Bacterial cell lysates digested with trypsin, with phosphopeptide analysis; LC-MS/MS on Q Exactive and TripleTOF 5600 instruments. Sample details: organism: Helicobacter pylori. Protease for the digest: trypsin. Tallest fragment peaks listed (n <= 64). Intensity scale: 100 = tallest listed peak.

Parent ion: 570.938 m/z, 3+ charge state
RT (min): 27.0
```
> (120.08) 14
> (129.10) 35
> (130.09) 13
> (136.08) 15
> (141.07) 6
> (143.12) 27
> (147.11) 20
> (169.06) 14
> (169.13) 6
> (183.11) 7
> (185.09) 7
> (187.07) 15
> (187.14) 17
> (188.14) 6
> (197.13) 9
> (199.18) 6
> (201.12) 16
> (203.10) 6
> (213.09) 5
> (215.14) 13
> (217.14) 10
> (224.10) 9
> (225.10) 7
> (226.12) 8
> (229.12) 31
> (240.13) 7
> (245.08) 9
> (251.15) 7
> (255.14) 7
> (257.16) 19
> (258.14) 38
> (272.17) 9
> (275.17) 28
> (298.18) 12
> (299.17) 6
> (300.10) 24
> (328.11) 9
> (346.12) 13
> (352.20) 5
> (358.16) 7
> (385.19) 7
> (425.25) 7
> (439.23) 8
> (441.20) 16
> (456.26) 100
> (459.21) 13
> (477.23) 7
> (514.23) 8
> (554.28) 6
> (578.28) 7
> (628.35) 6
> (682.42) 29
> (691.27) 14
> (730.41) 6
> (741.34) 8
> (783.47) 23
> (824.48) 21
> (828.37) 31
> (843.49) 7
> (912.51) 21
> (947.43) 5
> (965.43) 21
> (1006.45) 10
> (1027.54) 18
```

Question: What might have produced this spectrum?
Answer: {"EGMLTTIHSYTSDQK": "very high"}

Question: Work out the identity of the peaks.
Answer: 258.14 y2-NH3, 129.10 y1-H2O, 828.37 y7, 275.17 y2, 300.10 b3-H2O, 965.43 y8, 147.11 y1, 257.16 y2-H2O, 136.08 immonium Y, 187.07 b2, 169.06 b2-H2O, 130.09 y1-NH3, 439.23 internal TIHS, 741.34 y6, 514.23 b5-H2O, 578.28 y5, 477.23 y4, 947.43 y8-H2O, 352.20 internal TIH
Likely also present: IDETLLPSPR, 2+, precursor 570.82. Ions: 229.12 b2, 272.17 y2, 358.16 b3, 456.26 y4, 459.21 b4, 682.42 y6, 783.47 y7, 912.51 y8, 1027.54 y9